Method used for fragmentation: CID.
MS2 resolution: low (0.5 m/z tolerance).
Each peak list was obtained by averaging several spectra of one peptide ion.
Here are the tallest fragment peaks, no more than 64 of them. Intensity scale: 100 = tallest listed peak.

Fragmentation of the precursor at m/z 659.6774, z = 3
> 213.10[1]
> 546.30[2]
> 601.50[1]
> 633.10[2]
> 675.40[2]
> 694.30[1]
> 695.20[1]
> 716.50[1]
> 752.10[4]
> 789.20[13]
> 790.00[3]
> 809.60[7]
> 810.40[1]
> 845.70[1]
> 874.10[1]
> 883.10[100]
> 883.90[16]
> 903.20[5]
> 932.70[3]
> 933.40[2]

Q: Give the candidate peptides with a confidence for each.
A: IVFDDADLDKAVEGALASK (prob. 99%)

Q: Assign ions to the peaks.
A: 546.30 y6+, 675.40 y7+, 752.10 y15++, 809.60 y16++, 883.10 y17++, 932.70 y18++

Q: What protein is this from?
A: Succinate-semialdehyde dehydrogenase [NADP(+)] GabD (gabD, P25526), residues 263 to 281.

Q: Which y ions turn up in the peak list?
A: y6, y7, y15, y16, y17 and y18.

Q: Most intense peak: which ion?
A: Peak at m/z 883.10, assigned y17++: the last 17 residues (FDDADLDKAVEGALASK), charge 2+.

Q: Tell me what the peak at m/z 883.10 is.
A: That's y17++ at m/z 883.10, in other words the last 17 residues (FDDADLDKAVEGALASK), charge 2+.